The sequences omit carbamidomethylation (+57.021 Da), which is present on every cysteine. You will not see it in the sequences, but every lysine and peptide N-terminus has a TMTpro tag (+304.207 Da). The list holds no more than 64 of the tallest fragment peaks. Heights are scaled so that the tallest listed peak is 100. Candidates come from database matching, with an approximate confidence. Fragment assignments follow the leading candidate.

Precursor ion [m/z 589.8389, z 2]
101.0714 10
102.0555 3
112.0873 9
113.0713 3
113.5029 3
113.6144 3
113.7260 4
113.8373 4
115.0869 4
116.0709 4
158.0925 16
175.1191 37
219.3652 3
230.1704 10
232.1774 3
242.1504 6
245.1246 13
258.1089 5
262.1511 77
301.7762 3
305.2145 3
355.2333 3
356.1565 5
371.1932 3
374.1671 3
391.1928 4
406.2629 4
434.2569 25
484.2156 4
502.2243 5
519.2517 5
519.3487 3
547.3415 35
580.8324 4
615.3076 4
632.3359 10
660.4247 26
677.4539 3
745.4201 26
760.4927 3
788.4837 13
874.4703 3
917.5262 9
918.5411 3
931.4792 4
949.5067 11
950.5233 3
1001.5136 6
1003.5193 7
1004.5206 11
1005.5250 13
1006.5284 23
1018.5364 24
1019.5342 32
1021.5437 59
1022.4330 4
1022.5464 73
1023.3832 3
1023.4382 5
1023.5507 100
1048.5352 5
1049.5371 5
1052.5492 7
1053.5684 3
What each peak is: [(175.1191, "y1 +R"), (262.1511, "y2 +S"), (391.1928, "y3 +E"), (519.2517, "y4 +Q"), (632.3359, "y5 +L"), (745.4201, "y6 +I"), (434.2569, "b1 +E"), (547.3415, "b2 +I"), (660.4247, "b3 +L"), (788.4837, "b4 +Q"), (917.5262, "b5 +E"), (158.0925, "y1-NH3"), (245.1246, "y2-NH3"), (374.1671, "y3-NH3"), (502.2243, "y4-NH3"), (615.3076, "y5-NH3"), (406.2629, "a1"), (519.3487, "a2"), (760.4927, "a4"), (580.8324, "precursor-H2O²⁺"), (355.2333, "internal-ILQ"), (371.1932, "internal-LQE"), (101.0714, "imm(Q)"), (102.0555, "imm(E)"), (112.0873, "imm(R-NH3)"), (305.2145, "tag ion")]
Ranked matches:
1. EILQESR (0.99)
Intensity explained: 43% | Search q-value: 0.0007 | Measured neutral mass: 1177.663 Da | Stretches of unproven order: none

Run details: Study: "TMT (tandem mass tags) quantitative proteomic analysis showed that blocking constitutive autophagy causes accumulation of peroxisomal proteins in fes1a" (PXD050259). Sample from Arabidopsis thaliana. Experimental condition: material: seedlings; medium: MS solid medium. Digestion enzyme: trypsin. Which instrument and fragmentation? Q Exactive HF and HCD.